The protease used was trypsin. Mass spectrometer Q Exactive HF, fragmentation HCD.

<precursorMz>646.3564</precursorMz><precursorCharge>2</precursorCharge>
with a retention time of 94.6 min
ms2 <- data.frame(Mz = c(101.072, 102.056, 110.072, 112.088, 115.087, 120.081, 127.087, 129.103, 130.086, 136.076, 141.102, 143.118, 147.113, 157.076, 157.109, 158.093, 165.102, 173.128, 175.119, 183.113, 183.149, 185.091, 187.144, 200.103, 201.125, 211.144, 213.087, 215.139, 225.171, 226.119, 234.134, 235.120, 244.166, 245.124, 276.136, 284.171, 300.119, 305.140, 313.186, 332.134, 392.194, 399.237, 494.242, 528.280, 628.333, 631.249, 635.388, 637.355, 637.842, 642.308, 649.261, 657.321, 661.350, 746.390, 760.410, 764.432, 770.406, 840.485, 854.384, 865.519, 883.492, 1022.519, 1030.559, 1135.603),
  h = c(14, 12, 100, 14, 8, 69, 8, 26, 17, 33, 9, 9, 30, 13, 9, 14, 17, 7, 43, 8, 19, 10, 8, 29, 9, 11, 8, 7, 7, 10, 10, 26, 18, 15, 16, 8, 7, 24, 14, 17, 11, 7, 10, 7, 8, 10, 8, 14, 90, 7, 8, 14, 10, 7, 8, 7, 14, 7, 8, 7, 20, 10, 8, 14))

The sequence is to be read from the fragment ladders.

The precursor m/z of 646.3564 at charge 2+ translates to a neutral mass of 1290.698 Da.

y series (read from the C-terminus; start 19.018, water plus a proton):
y1 175.119: +156.101 = R
y 635.388: +460.269 = a gap (residues unknown)
y 764.432: +129.044 = E
y 1022.519: +258.087 = tentatively E + E
y 1135.603: +113.084 = L/I
Remaining mass between the last y ion and MH+: 156.10 = R

b ions: N-terminus first, starting mass one proton (1.007):
b 399.237: +398.230 = a gap (residues unknown)
b 528.280: +129.043 = E
b 657.321: +129.041 = E
b 770.406: +113.085 = L/I
b 883.492: +113.086 = L/I
b 1030.559: +147.067 = F
Between the last b ion and the whole peptide (MH+ - H2O): 243.14 = a mass that would fit D + K, or R + S

Between the cleavages of b 399.237 and y 1022.519, by the precursor mass: 129.04 = E
Between the cleavages of b 1030.559 and y 175.119, by the precursor mass: 87.03 = S

With a calculated mass of 1290.693 Da, RLEEELLFSR is the matched peptide. The mass differences alone cannot distinguish L from I.

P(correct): 0.99
Fragment assignments:
637.842	p-NH3 2+
120.081	imm F
175.119	y(1)
883.492	b(7)
245.124	y(2)-NH3
637.355	p-H2O 2+
158.093	y(1)-NH3
1135.603	y(9)
112.088	imm R-NH3
770.406	b(6)
657.321	b(5)
102.056	imm E
392.194	y(3)-NH3
1022.519	y(8)
157.109	y(1)-H2O
635.388	y(5)
1030.559	b(8)
399.237	b(3)
764.432	y(6)
528.280	b(4)